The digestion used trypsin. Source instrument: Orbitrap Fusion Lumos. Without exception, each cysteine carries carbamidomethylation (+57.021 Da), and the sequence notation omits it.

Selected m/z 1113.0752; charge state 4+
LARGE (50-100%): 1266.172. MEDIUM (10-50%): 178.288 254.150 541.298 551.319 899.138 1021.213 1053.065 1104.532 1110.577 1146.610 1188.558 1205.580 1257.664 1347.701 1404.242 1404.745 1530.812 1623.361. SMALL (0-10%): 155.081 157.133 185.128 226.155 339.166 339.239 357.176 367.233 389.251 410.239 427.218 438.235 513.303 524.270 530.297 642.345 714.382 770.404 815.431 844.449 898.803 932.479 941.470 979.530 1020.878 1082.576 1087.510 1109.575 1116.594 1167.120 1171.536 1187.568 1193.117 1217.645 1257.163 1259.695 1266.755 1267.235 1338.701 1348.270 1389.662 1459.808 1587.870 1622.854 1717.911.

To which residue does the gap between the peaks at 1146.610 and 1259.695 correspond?
The distance between the peaks is 113.085, which fits the residue mass of leucine or isoleucine (L/I), 113.084.

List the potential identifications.
AIENLTQGNYTPSPGVIYPTLDFLQEQSLITIREEEGGKK
Probability correct: 99%
Alternative assignments: none in contention

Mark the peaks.
| m/z | ion |
|---|---|
| 389.251 | y4 |
| 932.479 | y8 |
| 1146.610 | y10 +TI |
| 1259.695 | y11 +I |
| 1459.808 | y13 +SL |
| 1587.870 | y14 +Q |
| 979.530 | y17^2+ +LQE |
| 1053.065 | y18^2+ +F |
| 1110.577 | y19^2+ +D |
| 1167.120 | y20^2+ +L |
| 1217.645 | y21^2+ +T |
| 1266.172 | y22^2+ +P |
| 844.449 | y22^3+ |
| 1347.701 | y23^2+ +Y |
| 898.803 | y23^3+ |
| 1404.242 | y24^2+ +I |
| 1530.812 | y27^2+ +PGV |
| 1020.878 | y27^3+ |
| 1622.854 | y29^2+ +PS |
| 185.128 | b2 +AI |
| 541.298 | b5 +ENL |
| 642.345 | b6 +T |
| 770.404 | b7 +Q |
| 941.470 | b9 +GN |
| 1104.532 | b10 +Y |
| 1205.580 | b11 +T |
| 1389.662 | b13 +PS |
| 1257.163 | y22-18^2+ |
| 1257.664 | y22-17^2+ |
| 1338.701 | y23-18^2+ |
| 524.270 | b5-17 |
| 1087.510 | b10-17 |
| 1187.568 | b11-18 |
| 1188.558 | b11-17 |
| 157.133 | a2 |
| 513.303 | a5 |
| 155.081 | PG internal |
| 254.150 | PGV internal |
| 339.166 | PSPG internal |
| 357.176 | IEN internal |
| 367.233 | PGVI internal |
| 427.218 | PTLD internal |
| 438.235 | PSPGV internal |
| 530.297 | PGVIY internal |
| 551.319 | PSPGVI internal |
| 899.138 | y23^3+ iso1 |
| 1021.213 | y27^3+ iso1 |
| 1404.745 | y24^2+ iso1 |
| 1623.361 | y29^2+ iso1 |